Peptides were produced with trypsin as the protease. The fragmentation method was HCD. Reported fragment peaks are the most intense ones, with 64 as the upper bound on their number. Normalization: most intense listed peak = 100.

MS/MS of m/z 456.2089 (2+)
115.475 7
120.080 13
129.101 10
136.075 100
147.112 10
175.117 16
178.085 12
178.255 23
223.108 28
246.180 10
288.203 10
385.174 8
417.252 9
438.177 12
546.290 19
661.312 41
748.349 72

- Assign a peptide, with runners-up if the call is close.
  YSDEELR (99%)

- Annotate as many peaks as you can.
    175.12 y1
  288.20 y2
  417.25 y3
  546.29 y4
  661.31 y5
  748.35 y6
  223.11 a2
  136.08 immonium Y

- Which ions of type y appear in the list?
  y1, y2, y3, y4, y5 and y6.

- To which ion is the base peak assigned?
  The signal at m/z 136.075 corresponds to immonium Y, namely the immonium ion of tyrosine.

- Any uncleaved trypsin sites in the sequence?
  No missed cleavages.

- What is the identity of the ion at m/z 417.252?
  m/z 417.252: y3, the last 3 residues (ELR), charge 1+.